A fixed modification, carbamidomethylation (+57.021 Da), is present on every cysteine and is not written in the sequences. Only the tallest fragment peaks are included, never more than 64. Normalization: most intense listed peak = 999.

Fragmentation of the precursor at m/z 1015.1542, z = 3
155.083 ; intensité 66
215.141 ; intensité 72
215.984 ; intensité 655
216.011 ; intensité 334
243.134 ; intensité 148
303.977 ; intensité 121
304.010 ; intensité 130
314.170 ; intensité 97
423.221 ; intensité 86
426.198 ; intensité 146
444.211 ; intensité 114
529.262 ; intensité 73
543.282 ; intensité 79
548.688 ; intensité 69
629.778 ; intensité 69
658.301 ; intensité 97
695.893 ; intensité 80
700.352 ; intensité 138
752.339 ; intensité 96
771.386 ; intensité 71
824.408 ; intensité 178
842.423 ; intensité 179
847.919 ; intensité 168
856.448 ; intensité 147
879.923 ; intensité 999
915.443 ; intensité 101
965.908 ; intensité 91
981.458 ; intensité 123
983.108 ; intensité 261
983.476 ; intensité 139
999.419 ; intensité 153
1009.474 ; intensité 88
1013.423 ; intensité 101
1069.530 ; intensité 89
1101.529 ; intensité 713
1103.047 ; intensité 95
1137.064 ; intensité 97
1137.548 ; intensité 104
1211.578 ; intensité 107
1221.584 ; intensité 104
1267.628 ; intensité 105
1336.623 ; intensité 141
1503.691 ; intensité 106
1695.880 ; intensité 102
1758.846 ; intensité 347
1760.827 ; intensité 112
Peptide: LEATQDLAPSSTAPPEVDAFM[Oxidation]GVESSHLK
Match probability: 90%
Formula: C131H207N33O48S; Monoisotopic mass: 3042.4492 Da; Share of listed intensity explained: 54%; Cleavages seen: 13 of 28; Source protein: Microtubule-associated protein (MAP2, F1MEW3); Protein positions: 1247-1275; Protein's organism: Bos taurus; Measured neutral mass: 3042.441 Da; Residues the ladder does not order: L1-E2, T4-Q5, P9-S10, S11-T12, P14-V17, A19-M21, G22-V23, E24-K29
Fragment assignments: a2 (215.141); b2 (243.134); b3 (314.170); internal-PPEV (423.221); internal-PSSTA (444.211); b5 (543.282); b6 (658.301); y6 (700.352); b7 (771.386); b8-18 (824.408); b8 (842.423); y16-64(2+) (847.919); y8 (856.448); y16(2+) (879.923); y17(2+) (915.443); y19(2+) (1009.474); y21(2+) (1101.529); y11 (1221.584); b13-18 (1267.628); y12 (1336.623); y16 (1758.846)

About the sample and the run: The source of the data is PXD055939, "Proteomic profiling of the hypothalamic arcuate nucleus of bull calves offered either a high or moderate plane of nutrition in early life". organism=Bos taurus. Sample details: material: hypothalamic arcuate nucleus. For digestion, trypsin was used. For these measurements the instrument was Q Exactive HF and fragmentation was done by HCD.